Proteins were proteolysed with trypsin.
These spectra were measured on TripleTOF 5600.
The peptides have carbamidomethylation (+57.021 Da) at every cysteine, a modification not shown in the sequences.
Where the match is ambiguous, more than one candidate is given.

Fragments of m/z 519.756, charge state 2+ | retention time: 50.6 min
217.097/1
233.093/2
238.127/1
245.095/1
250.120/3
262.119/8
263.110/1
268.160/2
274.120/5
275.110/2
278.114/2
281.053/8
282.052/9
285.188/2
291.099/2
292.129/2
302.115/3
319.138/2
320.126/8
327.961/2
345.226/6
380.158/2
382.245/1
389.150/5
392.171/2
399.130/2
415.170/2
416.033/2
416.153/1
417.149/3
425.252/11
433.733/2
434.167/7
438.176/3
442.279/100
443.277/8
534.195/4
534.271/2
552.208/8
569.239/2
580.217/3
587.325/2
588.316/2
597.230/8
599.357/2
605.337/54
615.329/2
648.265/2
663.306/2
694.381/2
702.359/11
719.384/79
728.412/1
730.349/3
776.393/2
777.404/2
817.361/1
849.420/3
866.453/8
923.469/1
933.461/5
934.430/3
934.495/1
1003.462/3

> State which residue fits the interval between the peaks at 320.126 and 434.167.
With a residue mass of 114.043, asparagine (N) matches the gap of 114.041.

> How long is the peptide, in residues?
It contains 9 residues.

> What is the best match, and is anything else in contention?
DGFNYPGLR
Est. probability: 0.99
Other possibilities: none in contention

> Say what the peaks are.
- 250.120: int(NY-CO)
- 262.119: int(FN)
- 278.114: int(NY)
- 292.129: a3
- 302.115: b3-H2O
- 319.138: int(GFN)
- 320.126: b3
- 345.226: y3
- 416.153: b4-H2O
- 417.149: b4-NH3
- 425.252: y4-NH3
- 433.733: y7^2
- 434.167: b4
- 442.279: y4
- 569.239: a5
- 588.316: y5-NH3
- 597.230: b5
- 605.337: y5
- 702.359: y6-NH3
- 719.384: y6
- 849.420: y7-NH3
- 866.453: y7
- 923.469: y8

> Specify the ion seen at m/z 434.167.
The peak at m/z 434.167 is b4: the first 4 residues (DGFN), charge 1+.

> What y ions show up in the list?
y3, y4, y5, y6, y7 and y8.

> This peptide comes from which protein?
VWFA domain-containing protein (LOC110501989, A0A8C7W8L1), residues 561 to 569.

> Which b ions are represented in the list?
b3, b4 and b5.